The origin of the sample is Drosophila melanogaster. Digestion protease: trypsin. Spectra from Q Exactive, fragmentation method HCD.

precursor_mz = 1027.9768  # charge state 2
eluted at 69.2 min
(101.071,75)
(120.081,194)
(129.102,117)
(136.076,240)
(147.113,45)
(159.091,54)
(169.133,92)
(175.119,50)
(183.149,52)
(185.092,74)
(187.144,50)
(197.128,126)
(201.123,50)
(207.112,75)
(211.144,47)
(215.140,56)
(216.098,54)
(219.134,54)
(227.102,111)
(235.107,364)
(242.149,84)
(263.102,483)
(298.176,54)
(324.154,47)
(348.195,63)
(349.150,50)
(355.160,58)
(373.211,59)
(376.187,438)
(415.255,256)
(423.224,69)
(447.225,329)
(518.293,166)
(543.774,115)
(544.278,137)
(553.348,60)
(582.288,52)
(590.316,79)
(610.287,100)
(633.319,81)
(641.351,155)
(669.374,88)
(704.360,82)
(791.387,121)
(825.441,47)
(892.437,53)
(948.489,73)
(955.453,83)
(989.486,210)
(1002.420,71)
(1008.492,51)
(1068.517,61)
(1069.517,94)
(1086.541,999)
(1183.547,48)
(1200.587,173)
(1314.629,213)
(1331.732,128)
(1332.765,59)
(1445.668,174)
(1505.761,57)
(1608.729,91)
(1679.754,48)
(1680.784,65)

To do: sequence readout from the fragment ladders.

The uncharged mass of the precursor at m/z 1027.9768 (2+) is 2053.939 Da.

y series, C-terminal end first, starting from the mass of water plus a proton (19.018):
y 518.293: +499.275 = an unassigned stretch
y 633.319: +115.026 = D
y 704.360: +71.041 = A
y 791.387: +87.027 = S
y 892.437: +101.050 = T
y 989.486: +97.049 = P
y 1086.541: +97.055 = P
y 1200.587: +114.046 = N
y 1314.629: +114.042 = N
y 1445.668: +131.039 = M
y 1608.729: +163.061 = Y
y 1679.754: +71.025 = A
Spacing between the final y ion and MH+: 375.19 = an unassigned stretch

b ladder as read from the N-terminus, with a proton (1.007) as the base:
b2 263.102: +262.095 = tentatively D + F, or M + M, order unknown
b3 376.187: +113.085 = L/I
b4 447.225: +71.038 = A
b5 610.287: +163.062 = Y

Reading, N- to C-terminus: [262.095 Da]LAYMNNPPTSAD[499.275 Da] (unresolved stretches are given as masses). Leu and Ile weigh the same, so both are written L.

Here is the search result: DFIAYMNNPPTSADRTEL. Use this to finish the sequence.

- DF: calculated 262.095, observed 262.095
- RTEL: calculated 499.275, observed 499.275
Calculated mass 2053.942 Da; observed 2053.939 Da.

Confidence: very high
Peaks accounted for:
518.293,y4+
633.319,y5+
704.360,y6+
791.387,y7+
892.437,y8+
989.486,y9+
1086.541,y10+
543.774,y10++
1200.587,y11+
1314.629,y12+
1445.668,y13+
1608.729,y14+
1679.754,y15+
263.102,b2+
376.187,b3+
447.225,b4+
610.287,b5+
1069.517,y10-NH3+
235.107,a2+
348.195,a3+
582.288,a5+
120.081,F immonium
136.076,Y immonium
544.278,y10++ 13C